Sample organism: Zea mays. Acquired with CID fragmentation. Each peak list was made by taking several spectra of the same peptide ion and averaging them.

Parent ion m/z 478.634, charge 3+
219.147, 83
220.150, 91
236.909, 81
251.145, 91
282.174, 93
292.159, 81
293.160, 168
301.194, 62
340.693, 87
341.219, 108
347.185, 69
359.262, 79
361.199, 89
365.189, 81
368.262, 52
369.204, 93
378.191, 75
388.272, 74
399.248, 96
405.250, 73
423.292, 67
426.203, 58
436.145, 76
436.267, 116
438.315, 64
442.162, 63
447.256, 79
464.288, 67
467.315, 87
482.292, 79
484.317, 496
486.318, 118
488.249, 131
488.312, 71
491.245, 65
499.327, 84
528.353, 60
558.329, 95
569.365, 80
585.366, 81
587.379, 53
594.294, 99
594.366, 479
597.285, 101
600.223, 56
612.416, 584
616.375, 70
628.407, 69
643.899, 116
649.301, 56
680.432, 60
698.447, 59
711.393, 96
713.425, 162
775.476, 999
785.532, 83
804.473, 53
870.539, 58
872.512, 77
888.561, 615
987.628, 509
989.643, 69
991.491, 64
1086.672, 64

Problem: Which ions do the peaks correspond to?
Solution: y(6) = 775.476, y(7) = 888.561, y(5) = 612.416, y(8) = 987.628, y(4) = 484.317, y(10)^2 = 594.366, y(11)^2 = 643.899, y(7)-NH3^2 = 436.267, a(2) = 219.147, YK internal = 292.159, y(10)-H2O^2 = 585.366, b(4) = 447.256, LYK internal = 405.250, y(9) = 1086.672, b(7)-H2O = 804.473

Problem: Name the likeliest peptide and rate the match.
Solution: FVTVVLYKPVLR 0.99